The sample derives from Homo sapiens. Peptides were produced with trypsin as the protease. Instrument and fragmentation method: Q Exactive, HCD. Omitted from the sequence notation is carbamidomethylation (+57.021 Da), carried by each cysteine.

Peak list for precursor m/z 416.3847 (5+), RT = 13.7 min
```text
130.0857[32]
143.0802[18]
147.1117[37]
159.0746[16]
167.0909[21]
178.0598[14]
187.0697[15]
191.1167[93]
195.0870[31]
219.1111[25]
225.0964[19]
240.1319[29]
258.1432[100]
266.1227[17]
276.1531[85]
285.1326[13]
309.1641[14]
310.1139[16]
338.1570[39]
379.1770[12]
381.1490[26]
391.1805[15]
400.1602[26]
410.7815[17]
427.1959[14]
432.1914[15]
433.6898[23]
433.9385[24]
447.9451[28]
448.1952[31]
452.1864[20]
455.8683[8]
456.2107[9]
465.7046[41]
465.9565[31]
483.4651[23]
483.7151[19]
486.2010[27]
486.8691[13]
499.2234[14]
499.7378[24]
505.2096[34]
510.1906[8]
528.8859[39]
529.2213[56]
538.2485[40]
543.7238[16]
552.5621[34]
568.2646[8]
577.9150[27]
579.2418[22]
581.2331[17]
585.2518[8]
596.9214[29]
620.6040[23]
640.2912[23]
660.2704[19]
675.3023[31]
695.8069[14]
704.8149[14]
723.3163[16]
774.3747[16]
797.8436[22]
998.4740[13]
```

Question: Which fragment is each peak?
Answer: 147.1117 y1, 276.1531 y2, 391.1805 y3, 538.2485 y4, 675.3023 y5, 338.1570 y5^2, 774.3747 y6, 998.4740 y8, 499.7378 y8^2, 568.2646 y9^2, 379.1770 y9^3, 640.2912 y11^2, 427.1959 y11^3, 704.8149 y12^2, 797.8436 y14^2, 577.9150 y15^3, 596.9214 y16^3, 620.6040 y17^3, 219.1111 b2, 130.0857 y1-17, 258.1432 y2-18, 695.8069 y12-18^2, 191.1167 a2, 143.0802 internal AA, 159.0746 internal DA-28, 167.0909 internal GH-28, 187.0697 internal DA, 195.0870 internal GH, 225.0964 internal SH, 266.1227 internal AGH, 285.1326 internal HF, 310.1139 internal GHD, 381.1490 internal AGHD, 400.1602 internal HFD, 499.2234 internal VHFD

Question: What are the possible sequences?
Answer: FAAGHDAEGSHSHVHFDEK
Assignment confidence: 0.99

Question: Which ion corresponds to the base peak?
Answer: What appears at m/z 258.1432 is y2-18, namely the last 2 residues (EK), charge 1+ after loss of water.

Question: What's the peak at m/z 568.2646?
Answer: The ion y9^2 gives the peak at m/z 568.2646; it corresponds to the last 9 residues (HSHVHFDEK), charge 2+.

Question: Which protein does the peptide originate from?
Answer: Adipose-secreted signaling protein (ADISSP, Q9GZN8), residues 17 to 35.